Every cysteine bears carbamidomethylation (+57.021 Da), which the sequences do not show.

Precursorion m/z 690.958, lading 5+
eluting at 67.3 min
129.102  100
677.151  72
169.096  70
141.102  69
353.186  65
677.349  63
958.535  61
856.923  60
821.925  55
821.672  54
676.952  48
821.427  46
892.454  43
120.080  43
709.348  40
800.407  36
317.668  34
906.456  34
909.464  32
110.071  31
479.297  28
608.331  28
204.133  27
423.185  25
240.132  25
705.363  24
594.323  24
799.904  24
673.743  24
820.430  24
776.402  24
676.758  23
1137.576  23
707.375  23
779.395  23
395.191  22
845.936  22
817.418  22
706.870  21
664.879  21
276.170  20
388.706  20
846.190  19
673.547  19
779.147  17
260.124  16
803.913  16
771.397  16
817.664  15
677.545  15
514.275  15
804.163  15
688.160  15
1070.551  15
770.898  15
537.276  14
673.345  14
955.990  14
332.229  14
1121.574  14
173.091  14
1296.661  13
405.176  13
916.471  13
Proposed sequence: APAVTQHAPYFKGTAVVNGEFKDLSLDDFKGK
Probability correct: 0.99
Modifications: none; Elemental formula: C158H240N40O47; Calculated mass: 3449.7620 Da; Intensity explained: 53%; Order taken from the database: A1-P2, V4-H7, P9-K12, G13-A15, F21-K22, D23-L24, S25-L26, G31-K32
Annotation: imm. H (110.071); imm. F (120.080); y1-H2O (129.102); a2 (141.102); b2 (169.096); int. TA (173.091); y2 (204.133); b3 (240.132); int. FK (276.170); y3 (332.229); b7²⁺ (353.186); b8²⁺ (388.706); y4 (479.297); y5 (594.323); b7 (705.363); y12²⁺ (706.870); y12²⁺ M+1 (707.375); y6 (709.348); b15²⁺ (770.898); y13²⁺ (771.397); b8 (776.402); y14²⁺ (799.904); y14²⁺ M+1 (800.407); b16²⁺ (820.430); y15²⁺ (856.923); y24³⁺ (892.454); y16²⁺ (906.456); y8 (909.464); y17²⁺ (955.990); y20²⁺ (1070.551); y10 (1137.576)

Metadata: The origin of the sample is Homo sapiens. Conditions of this sample: extract: whole proteome; method: triplex SILAC (light/medium/heavy), basic reversed-phase fractionation, Q Exactive; silac mix: light lenalidomide 1 uM, medium lenalidomide 10 uM, heavy DMSO; fraction: 17. Fragmentation used: HCD.